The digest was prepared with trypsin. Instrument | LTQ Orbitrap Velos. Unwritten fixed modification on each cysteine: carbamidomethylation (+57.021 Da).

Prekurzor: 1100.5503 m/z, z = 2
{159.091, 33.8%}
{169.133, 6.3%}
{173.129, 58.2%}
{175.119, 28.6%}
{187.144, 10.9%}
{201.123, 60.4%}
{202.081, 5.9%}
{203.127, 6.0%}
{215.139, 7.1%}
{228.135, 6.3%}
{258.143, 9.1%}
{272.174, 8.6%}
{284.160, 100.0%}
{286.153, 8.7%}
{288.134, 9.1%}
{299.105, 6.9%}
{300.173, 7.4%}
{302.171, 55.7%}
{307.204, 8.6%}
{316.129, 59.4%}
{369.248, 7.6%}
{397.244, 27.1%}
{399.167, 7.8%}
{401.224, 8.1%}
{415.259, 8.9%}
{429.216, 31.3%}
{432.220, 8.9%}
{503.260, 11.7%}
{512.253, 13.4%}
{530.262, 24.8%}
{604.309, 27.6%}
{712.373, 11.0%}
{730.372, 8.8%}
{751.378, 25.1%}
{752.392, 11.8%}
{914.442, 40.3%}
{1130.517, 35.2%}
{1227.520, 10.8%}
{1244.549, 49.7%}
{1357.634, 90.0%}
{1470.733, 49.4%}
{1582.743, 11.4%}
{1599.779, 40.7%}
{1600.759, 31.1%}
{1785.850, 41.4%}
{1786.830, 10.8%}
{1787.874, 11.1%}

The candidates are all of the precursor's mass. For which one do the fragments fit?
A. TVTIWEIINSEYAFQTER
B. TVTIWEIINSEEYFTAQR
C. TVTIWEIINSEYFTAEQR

C, i.e. TVTIWEIINSEYFTAEQR.

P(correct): 99%
Ion assignments: 284.16 b3-H2O | 1357.63 y11 | 201.12 b2 | 316.13 internal WE | 173.13 a2 | 302.17 b3 | 1244.55 y10 | 1470.73 y12 | 1785.85 y14 | 1599.78 y13 | 914.44 y7 | 1130.52 y9 | 159.09 imm W | 429.22 internal IWE | 175.12 y1 | 604.31 y5 | 397.24 b4-H2O | 751.38 y6 | 530.26 internal TIWE | 503.26 y4 | 1582.74 y13-NH3 | 712.37 b6-H2O | 187.14 internal TI-CO | 1227.52 y10-NH3 | 288.13 internal WE-CO | 432.22 y3 | 415.26 b4 | 730.37 b6 | 286.15 y2-NH3 | 300.17 internal IW | 215.14 internal TI | 228.14 internal IN | 202.08 internal NS